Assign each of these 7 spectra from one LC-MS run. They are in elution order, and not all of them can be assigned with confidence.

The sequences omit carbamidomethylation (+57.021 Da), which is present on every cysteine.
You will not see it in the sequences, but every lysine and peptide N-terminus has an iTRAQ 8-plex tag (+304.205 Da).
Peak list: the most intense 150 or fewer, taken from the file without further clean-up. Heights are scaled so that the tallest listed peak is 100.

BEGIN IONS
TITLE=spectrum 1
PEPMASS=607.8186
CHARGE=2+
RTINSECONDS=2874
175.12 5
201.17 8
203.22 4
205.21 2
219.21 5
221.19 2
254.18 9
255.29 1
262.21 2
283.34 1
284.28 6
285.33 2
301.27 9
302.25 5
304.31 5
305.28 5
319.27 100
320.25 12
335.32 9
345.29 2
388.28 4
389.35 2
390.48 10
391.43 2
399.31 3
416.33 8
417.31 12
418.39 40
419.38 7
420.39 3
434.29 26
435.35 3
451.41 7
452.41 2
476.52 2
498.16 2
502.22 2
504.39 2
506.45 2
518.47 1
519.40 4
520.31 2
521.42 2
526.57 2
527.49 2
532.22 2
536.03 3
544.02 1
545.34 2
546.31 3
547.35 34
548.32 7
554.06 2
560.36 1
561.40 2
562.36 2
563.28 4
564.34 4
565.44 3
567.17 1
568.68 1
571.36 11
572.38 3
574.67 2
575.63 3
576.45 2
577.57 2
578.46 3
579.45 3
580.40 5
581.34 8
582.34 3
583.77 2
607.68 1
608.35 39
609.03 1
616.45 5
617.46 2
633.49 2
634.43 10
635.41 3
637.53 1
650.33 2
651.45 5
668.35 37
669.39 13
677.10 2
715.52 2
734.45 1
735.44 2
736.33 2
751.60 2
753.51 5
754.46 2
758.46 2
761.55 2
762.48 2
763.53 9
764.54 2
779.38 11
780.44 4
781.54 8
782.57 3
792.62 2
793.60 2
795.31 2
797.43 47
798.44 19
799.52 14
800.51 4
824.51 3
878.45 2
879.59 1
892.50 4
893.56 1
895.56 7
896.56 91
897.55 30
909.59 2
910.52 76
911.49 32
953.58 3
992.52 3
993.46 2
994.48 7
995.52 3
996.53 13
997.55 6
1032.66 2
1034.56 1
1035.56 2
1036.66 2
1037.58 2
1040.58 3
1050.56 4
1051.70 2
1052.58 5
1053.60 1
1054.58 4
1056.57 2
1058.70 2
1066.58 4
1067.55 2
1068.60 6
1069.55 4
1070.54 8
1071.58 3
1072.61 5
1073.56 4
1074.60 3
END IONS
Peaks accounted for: y1 (175.12), y3-H2O (301.27), y3 (319.27), a1 or y7-H2O++ (390.48), y4-H2O (416.33), y4-NH3 (417.31), b1 (418.39), b1 isotope (419.38), y4 (434.29), y4 isotope (435.35), a2 (519.40), b2 (547.35), b2 isotope (548.32), y5-NH3 (564.34), y5 (581.34), y5 isotope (582.34), b3-H2O (616.45), b3-H2O isotope (617.46), b3 (634.43), b3 isotope (635.41), y6-H2O (650.33), y6 (668.35), y6 isotope (669.39), b4-H2O (763.53), b4-H2O isotope (764.54), y7-H2O (779.38), b4 (781.54), b4 isotope (782.57), y7 (797.43), y7 isotope (798.44), b5-H2O (878.45), b5 (896.56), b5 isotope (897.55), b6 (953.58), b7 (1040.58)
Candidate peptides:
#1 LESFN[+0.9840]GSR (confidence 0.99)
Mods: deamidation on N5
Theoretical neutral mass: 1213.6246 Da
Precursor error: -1.6 ppm

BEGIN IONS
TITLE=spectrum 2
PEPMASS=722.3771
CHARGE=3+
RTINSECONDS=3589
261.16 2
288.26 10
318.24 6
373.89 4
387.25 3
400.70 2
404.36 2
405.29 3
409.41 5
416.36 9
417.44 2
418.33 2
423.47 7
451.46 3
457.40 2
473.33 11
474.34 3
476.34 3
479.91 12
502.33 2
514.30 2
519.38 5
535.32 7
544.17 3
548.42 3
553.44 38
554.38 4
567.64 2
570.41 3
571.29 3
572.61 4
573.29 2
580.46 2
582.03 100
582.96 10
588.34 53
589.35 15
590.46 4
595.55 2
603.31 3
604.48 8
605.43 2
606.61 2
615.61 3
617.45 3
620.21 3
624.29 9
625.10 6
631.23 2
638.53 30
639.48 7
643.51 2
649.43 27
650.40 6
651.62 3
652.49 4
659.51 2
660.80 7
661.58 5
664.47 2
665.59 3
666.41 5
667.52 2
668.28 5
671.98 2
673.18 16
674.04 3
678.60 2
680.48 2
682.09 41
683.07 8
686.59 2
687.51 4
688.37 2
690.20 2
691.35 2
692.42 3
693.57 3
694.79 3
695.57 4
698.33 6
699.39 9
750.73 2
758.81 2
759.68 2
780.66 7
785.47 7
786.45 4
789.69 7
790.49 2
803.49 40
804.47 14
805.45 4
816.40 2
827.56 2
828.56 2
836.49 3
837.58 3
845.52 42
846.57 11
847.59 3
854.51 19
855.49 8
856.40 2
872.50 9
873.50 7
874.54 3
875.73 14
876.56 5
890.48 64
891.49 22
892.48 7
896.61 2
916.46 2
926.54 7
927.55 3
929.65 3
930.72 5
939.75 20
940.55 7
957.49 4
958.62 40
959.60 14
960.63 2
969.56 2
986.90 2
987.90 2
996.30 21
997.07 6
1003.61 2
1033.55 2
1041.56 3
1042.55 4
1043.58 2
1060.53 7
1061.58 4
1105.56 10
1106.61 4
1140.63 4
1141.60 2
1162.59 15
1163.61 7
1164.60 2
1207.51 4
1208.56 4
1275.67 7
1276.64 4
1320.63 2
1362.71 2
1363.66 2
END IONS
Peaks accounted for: y2 (288.26), y3 (416.36), y3 isotope (417.44), y4 (473.33), y4 isotope (474.34), b6++ (479.91), b2 (535.32), b7++ (553.44), b8++ (582.03), y5 (588.34), y5 isotope (589.35), y11++ (604.48), b9++ (638.53), b3 (649.43), b3 isotope (650.40), b10-H2O++ (673.18), b10++ (682.09), y6-NH3 (699.39), y7-H2O (785.47), y7 (803.49), y7 isotope (804.47), b5 (845.52), b5 isotope (846.57), b14++ (875.73), y8 (890.48), y8 isotope (891.49), b15++ (939.75), b6 (958.62), b6 isotope (959.60), b16++ (996.30), y9 (1003.61), y10 (1060.53), y10 isotope (1061.58), b7 (1105.56), b7 isotope (1106.61), b8 (1162.59), b8 isotope (1163.61), b9 (1275.67), b9 isotope (1276.64), y12 (1320.63), b10 (1362.71), b10 isotope (1363.66)
Candidate peptides:
#1 TENPVIM[+15.9949]GLSSQN[+0.9840]GQLR (confidence 0.90)
Mods: oxidation on M7 and deamidation on N13
Theoretical neutral mass: 2164.1101 Da
Precursor error: -0.3 ppm

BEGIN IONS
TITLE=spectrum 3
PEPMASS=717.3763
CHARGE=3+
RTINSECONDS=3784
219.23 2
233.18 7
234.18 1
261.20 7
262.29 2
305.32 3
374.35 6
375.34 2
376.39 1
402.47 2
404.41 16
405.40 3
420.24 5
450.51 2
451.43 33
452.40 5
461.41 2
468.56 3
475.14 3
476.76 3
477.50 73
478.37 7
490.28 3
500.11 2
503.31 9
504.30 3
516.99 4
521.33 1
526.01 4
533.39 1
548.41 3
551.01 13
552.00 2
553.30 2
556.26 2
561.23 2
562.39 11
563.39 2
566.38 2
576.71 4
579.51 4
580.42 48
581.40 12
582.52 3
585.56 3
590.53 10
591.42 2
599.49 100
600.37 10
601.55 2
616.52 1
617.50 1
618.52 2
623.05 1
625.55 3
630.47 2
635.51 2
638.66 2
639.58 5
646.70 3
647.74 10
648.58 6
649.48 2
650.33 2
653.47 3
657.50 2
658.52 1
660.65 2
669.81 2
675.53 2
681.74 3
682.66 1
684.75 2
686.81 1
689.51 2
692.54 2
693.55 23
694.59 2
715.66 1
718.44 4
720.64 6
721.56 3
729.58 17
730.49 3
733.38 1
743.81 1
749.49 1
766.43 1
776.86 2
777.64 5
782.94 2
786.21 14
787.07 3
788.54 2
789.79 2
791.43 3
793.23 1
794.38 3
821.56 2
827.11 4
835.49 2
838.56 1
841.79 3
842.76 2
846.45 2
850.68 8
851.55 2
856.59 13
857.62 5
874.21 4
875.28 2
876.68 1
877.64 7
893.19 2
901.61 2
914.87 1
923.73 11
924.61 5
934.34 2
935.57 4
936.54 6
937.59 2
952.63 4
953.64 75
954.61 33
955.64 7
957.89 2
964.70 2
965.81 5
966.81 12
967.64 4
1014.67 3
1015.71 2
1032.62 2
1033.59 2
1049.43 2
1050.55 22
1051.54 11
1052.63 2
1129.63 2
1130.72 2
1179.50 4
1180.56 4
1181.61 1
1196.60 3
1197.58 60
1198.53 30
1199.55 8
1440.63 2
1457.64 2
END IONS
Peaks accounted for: b1 (404.41), b1 isotope (405.40), y1 (451.43), y1 isotope (452.40), b2 (461.41), y5++ (477.50), b3 (548.41), y6++ (551.01), y2-H2O (562.39), y2 (580.42), y2 isotope (581.40), b9-H2O++ (590.53), b9++ (599.49), b10++ (647.74), y3-H2O (675.53), y3 (693.55), y3 isotope (694.59), b11++ (729.58), b12++ (786.21), y4 (856.59), y4 isotope (857.62), y5-H2O (935.57), b7 (936.54), b7 isotope (937.59), y5 (953.64), y5 isotope (954.61), b8 (1050.55), b8 isotope (1051.54), b9 (1197.58), b9 isotope (1198.53)
Candidate peptides:
#1 VGSGDTN[+0.9840]NFPYLEK (confidence 0.80)
#2 VGSGDTNN[+0.9840]FPYLEK (confidence 0.20)

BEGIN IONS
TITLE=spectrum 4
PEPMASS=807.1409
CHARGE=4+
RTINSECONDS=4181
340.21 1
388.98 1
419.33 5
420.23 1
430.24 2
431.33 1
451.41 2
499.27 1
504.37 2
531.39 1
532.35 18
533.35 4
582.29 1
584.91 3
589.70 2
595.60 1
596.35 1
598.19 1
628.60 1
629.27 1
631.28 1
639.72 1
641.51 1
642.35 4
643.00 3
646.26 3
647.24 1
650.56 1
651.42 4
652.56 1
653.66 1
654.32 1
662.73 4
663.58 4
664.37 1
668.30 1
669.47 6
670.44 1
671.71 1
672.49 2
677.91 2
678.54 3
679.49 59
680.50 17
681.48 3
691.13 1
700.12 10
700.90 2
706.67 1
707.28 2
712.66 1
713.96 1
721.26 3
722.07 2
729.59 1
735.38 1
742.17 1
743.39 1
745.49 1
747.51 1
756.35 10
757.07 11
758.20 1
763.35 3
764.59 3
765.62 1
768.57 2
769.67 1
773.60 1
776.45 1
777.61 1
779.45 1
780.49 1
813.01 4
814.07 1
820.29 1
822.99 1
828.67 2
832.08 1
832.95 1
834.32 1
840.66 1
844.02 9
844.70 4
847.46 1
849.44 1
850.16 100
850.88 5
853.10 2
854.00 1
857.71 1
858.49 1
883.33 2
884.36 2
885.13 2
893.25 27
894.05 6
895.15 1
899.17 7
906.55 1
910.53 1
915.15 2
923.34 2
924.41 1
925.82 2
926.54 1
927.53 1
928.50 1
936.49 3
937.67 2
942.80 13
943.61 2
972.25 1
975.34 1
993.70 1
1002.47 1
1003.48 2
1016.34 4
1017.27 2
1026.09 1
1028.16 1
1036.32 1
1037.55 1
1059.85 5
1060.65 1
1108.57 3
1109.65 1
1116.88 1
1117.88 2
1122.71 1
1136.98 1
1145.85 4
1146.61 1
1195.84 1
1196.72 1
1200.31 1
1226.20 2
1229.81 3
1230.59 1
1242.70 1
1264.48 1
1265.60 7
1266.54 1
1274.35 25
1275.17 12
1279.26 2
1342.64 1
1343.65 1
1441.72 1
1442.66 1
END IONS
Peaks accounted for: b1 (419.33), b1 isotope (420.23), a2 (504.37), b2 (532.35), b2 isotope (533.35), y6++ (584.91), y7++ (642.35), y2 (669.47), y2 isotope (670.44), b3 (679.49), b3 isotope (680.50), y8++ (700.12), y9++ (756.35), y3 (768.57), y3 isotope (769.67), y10++ (813.01), y18-H2O+++ (844.02), y18+++ (850.16), y11++ (893.25), b5 (936.49), b5 isotope (937.67), y12++ (942.80), y13++ (1016.34), y14++ (1059.85), b7 (1108.57), b7 isotope (1109.65), y16++ (1145.85), b18++ (1229.81), y18++ (1274.35)
Candidate peptides:
#1 NLFPCGDSM[+15.9949]VCIIDDREDVW[+31.9898]K (confidence 0.90)
Mods: oxidation on M9 and dioxidation on W20
Theoretical neutral mass: 3224.5402 Da
Precursor error: -1.8 ppm

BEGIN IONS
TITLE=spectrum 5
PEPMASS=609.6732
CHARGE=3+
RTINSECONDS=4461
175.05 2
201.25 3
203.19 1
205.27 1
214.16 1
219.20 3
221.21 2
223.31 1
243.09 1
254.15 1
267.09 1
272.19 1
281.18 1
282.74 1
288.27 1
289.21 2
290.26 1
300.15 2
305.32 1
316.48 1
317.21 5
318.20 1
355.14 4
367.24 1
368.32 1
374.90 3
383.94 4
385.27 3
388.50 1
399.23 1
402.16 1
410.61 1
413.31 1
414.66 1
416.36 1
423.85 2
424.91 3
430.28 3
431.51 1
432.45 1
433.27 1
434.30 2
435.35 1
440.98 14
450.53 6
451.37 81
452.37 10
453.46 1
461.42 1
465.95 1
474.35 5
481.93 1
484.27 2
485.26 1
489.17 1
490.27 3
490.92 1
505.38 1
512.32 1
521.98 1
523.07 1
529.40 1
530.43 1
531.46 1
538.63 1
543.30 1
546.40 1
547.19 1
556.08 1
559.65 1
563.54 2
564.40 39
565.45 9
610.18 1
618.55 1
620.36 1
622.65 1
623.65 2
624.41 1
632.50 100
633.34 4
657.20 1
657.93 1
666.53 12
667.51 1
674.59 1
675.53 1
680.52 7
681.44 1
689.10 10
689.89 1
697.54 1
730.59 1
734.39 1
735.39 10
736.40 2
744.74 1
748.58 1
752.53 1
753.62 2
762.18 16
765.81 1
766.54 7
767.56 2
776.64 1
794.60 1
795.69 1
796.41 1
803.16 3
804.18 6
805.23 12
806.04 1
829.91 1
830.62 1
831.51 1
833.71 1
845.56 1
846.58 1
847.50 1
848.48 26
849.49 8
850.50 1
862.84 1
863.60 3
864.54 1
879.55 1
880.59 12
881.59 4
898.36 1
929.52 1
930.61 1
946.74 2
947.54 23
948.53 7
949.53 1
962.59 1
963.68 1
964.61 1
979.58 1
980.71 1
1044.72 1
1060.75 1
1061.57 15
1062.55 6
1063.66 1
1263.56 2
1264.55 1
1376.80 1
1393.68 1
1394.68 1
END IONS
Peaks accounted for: y3++ (383.94), b5++ (424.91), b1 (434.30), b1 isotope (435.35), y4++ (440.98), y1 (451.37), y1 isotope (452.37), b6++ (474.35), y5++ (490.27), y2 (564.40), y2 isotope (565.45), b8++ (632.50), b9++ or y9-NH3++ (689.10), b4 (735.39), b4 isotope (736.40), y3 (766.54), y3 isotope (767.56), b5 (848.48), b5 isotope (849.49), y4-NH3 (863.60), y4-NH3 isotope (864.54), y4 (880.59), y4 isotope (881.59), b6 (947.54), b6 isotope (948.53), b7 (1061.57), b7 isotope (1062.55)
Candidate peptides:
#1 EADDIVNW[+15.9949]LK (confidence 0.90)
Mods: oxidation on W8
Theoretical neutral mass: 1826.0035 Da
Precursor error: -3.2 ppm

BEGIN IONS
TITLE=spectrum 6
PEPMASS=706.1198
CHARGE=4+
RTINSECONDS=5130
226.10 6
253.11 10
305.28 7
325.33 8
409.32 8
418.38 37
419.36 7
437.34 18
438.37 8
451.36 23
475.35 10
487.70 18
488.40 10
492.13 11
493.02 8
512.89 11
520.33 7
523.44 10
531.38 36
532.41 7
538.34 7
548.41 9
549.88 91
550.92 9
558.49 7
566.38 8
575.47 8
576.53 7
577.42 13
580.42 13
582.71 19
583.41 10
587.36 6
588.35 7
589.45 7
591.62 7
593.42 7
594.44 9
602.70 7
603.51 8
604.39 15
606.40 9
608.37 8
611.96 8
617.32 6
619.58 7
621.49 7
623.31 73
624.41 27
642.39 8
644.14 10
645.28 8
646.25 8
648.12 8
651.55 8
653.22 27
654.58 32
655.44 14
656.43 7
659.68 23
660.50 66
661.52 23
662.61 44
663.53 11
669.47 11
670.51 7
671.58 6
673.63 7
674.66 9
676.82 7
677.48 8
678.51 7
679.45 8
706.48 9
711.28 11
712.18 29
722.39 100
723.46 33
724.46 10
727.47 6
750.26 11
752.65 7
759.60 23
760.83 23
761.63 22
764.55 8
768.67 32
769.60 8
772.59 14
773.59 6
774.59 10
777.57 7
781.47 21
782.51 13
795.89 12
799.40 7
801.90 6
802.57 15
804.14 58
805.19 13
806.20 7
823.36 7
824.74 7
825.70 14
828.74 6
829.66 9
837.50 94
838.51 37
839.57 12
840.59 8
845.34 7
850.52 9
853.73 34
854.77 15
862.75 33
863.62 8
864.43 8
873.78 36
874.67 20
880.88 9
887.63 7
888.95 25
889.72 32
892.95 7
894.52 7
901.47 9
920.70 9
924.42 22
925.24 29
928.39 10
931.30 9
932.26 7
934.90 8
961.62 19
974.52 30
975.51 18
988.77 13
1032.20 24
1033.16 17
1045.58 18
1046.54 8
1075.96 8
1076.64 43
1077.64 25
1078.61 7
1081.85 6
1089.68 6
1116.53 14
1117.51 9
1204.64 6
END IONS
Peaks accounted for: -
Candidate peptides: no confident match

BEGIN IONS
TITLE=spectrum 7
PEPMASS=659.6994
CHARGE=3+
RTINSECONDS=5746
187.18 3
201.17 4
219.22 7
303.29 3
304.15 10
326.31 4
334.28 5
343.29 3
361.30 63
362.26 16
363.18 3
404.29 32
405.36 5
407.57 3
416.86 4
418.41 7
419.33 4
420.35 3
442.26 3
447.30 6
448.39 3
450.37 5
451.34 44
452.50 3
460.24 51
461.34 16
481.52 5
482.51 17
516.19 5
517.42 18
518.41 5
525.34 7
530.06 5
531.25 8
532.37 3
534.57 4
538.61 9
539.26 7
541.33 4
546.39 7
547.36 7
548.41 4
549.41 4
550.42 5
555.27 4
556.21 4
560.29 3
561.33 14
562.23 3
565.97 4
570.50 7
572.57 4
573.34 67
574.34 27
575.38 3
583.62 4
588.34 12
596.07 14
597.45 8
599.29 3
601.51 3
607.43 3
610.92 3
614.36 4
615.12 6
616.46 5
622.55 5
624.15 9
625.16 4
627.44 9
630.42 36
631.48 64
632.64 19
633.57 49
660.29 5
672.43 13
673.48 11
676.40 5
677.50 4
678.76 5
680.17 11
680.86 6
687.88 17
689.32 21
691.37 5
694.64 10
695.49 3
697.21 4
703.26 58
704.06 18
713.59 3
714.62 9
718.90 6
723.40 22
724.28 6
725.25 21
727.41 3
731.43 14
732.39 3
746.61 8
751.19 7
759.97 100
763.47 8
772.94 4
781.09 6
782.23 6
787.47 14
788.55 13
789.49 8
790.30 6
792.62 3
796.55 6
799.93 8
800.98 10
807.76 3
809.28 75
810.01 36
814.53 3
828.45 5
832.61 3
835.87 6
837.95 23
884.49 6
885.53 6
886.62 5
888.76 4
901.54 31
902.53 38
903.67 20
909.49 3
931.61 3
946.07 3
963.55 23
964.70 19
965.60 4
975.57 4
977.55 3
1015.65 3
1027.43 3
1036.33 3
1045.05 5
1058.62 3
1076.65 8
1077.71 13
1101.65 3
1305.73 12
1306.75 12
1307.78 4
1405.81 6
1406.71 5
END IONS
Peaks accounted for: y2 (304.15), y3 (361.30), y3 isotope (362.26), b1 (404.29), b1 isotope (405.36), y8++ (451.34), y4 (460.24), y4 isotope (461.34), b5++ (482.51), b2 (517.42), b2 isotope (518.41), y5 (573.34), y5 isotope (574.34), b7++ (596.07), b3 (630.42), y6 (672.43), b9++ (703.26), y7 or y13++ (787.47), b11++ (809.28), b12++ (837.95), y8 (901.54), b5 (963.55), b6-H2O (1058.62), b6 (1076.65), b8 (1305.73), b8 isotope (1306.75)
Candidate peptides:
#1 VLIDW[+31.9898]INDVLVGER (confidence 0.90)
Mods: dioxidation on W5
Theoretical neutral mass: 1976.0885 Da
Precursor error: -6.2 ppm

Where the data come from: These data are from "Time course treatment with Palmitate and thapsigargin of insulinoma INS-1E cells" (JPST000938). The sample originates from Rattus rattus. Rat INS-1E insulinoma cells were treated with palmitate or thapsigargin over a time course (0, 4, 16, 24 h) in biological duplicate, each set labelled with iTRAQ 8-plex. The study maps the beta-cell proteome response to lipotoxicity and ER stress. For digestion, trypsin was used. MS instrument: LTQ Orbitrap Velos | fragmentation: CID. Fragments were measured at unit resolution, so match them within 0.5 m/z.